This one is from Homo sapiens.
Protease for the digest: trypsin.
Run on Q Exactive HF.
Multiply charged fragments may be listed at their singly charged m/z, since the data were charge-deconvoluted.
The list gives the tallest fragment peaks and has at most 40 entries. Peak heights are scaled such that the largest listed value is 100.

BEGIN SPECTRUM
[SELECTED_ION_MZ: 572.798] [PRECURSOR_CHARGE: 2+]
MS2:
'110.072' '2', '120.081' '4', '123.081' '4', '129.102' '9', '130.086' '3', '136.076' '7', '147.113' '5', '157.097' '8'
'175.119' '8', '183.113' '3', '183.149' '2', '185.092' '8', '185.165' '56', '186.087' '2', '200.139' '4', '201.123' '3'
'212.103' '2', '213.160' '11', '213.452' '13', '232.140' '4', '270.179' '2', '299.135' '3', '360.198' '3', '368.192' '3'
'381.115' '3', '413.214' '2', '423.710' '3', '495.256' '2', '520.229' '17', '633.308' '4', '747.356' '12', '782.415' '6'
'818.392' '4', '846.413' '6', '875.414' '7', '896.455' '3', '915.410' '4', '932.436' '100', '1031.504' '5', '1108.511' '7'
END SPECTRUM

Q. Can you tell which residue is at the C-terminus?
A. Arginine (R).

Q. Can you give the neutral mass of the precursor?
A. 1143.581 Da, where the mass equals 2 times (m/z − 1.00728).

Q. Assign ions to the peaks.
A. {"VG-28 internal": 129.10, "VG internal": 157.10, "y1": 175.12, "a2": 185.17, "AN internal": 186.09, "b2": 213.16, "y2": 232.14, "b3": 270.18, "y3": 360.20, "b6-17": 495.26, "y4": 520.23, "y5": 633.31, "y6": 747.36, "y7": 818.39, "y8": 875.41, "y9-17": 915.41, "y9": 932.44, "y10": 1031.50}

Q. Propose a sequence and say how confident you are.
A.
* LVGGANLC[Carbamidomethyl]QGR - 99%

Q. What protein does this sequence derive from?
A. Scavenger receptor cysteine-rich domain-containing group B protein (SSC4D, Q8WTU2), residues 191 to 201.

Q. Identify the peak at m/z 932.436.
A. Assignment for m/z 932.436: y9, i.e. the last 9 residues (GGANLCQGR), charge 1+.

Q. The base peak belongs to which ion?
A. At m/z 932.436 the ion is y9, which denotes the last 9 residues (GGANLCQGR), charge 1+.

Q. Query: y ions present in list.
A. y1, y2, y3, y4, y5, y6, y7, y8, y9 and y10.